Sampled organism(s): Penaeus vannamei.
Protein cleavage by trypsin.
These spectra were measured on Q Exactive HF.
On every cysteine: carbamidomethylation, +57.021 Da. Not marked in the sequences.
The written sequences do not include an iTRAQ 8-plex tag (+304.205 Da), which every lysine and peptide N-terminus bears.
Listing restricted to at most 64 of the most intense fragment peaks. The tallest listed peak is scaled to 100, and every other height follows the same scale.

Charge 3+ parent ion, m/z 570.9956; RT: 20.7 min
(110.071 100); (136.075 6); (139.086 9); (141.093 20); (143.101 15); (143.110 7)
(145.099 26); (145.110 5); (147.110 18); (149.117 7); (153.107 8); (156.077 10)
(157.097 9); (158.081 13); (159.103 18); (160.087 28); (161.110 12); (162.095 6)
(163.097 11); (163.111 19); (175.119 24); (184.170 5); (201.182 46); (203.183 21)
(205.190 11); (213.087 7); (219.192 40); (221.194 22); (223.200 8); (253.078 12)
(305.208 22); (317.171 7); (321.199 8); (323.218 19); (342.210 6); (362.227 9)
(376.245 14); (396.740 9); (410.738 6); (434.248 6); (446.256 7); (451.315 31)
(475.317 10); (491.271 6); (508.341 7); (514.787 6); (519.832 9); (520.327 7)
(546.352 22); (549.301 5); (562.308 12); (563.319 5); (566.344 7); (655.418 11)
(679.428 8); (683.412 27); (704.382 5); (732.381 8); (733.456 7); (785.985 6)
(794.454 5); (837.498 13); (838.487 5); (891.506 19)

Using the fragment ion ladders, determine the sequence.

In neutral form, the 3+ precursor at m/z 570.9956 has a mass of 1709.965 Da.

Take water plus a proton (19.018) as the start and read the y series from the C-terminus:
y1 451.315: +432.297 = K(+304.21)
y2 566.344: +115.029 = D
y3 679.428: +113.084 = L/I
y4 794.454: +115.026 = D
y5 891.506: +97.052 = P
Delta (MH+ - last y): 819.47 = a gap, not read here

b ions, from the N-terminus, starting at a proton (1.007):
b1 376.245: +375.238 = A with the terminal +304.21
b2 475.317: +99.072 = V
b3 546.352: +71.035 = A
b4 683.412: +137.060 = H

Joining the ladders at b 683.412 and y 891.506: 137.06 = H

The matched sequence, AVAHHPDIDK, has a theoretical mass of 1709.967 Da. The ladders do not distinguish L from I.

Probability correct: 0.99
Annotated peaks: 110.07 immonium H | 342.21 b4^2 | 376.25 b1 | 410.74 b5^2 | 446.26 y5^2 | 451.32 y1 | 475.32 b2 | 514.79 y6^2 | 546.35 b3 | 566.34 y2 | 655.42 a4 | 679.43 y3 | 683.41 b4 | 794.45 y4 | 891.51 y5